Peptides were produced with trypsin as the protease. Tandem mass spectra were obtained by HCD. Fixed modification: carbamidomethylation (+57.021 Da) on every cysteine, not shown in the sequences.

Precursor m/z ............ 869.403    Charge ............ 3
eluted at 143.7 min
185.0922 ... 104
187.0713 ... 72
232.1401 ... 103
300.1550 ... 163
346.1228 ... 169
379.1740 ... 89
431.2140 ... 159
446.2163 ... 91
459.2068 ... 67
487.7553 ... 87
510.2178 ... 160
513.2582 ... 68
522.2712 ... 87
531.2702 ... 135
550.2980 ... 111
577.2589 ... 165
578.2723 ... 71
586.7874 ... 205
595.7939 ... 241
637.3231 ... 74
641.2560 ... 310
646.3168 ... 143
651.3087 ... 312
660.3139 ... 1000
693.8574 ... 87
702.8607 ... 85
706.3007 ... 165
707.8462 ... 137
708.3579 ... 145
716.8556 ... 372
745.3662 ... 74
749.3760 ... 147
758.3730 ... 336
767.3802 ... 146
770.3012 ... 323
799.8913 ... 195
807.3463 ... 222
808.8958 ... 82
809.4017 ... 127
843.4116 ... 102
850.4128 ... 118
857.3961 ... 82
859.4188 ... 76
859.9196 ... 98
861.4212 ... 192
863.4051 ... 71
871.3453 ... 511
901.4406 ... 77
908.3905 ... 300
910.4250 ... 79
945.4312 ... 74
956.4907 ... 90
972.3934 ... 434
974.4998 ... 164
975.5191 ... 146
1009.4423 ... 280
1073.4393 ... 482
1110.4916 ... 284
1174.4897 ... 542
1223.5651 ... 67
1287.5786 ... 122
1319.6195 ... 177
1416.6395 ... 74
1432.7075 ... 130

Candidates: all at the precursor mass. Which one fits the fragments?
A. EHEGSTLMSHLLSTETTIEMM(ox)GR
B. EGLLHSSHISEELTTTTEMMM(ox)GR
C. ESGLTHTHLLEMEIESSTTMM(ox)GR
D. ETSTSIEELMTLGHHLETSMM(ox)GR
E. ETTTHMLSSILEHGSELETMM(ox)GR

EGLLHSSHISEELTTTTEMMM(ox)GR, option B. Compare the matched b and y ions: 7 for A, 25 for B, 5 for C, 3 for D and 3 for E.

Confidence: probable
Could also be: EGLLHSSHISEELTTTTEMM(ox)MGR [unlikely]
Fragment assignments for the leading candidate:
b12^2+: 660.3139
y10: 1174.4897
y7: 871.3453
y9: 1073.4393
y8: 972.3934
b13^2+: 716.8556
b14-H2O^2+: 758.3730
y6: 770.3012
b12-H2O^2+: 651.3087
y5: 641.2560
y8-CH4SO: 908.3905
y10-CH4SO: 1110.4916
y9-CH4SO: 1009.4423
b11^2+: 595.7939
y7-CH4SO: 807.3463
b11-H2O^2+: 586.7874
b8: 861.4212
b12: 1319.6195
int. SEE: 346.1228
y6-CH4SO: 706.3007
y5-CH4SO: 577.2589
b9: 974.4998
b3: 300.1550
y4: 510.2178
b8^2+: 431.2140
b14^2+: 767.3802
b13-H2O^2+: 707.8462
b10^2+: 531.2702
b13: 1432.7075
b15-H2O^2+ iso1: 809.4017
y11: 1287.5786
b5: 550.2980
y2: 232.1401
b8-H2O: 843.4116
b16-H2O^2+ iso1: 859.9196
y4-CH4SO: 446.2163
b9-H2O: 956.4907
y3: 379.1740
b10-H2O^2+: 522.2712
b9^2+: 487.7553
b15-H2O^2+: 808.8958
b16-H2O^2+: 859.4188
b6: 637.3231
b2: 187.0713
p-H2O^3+: 863.4051
int. ISEE: 459.2068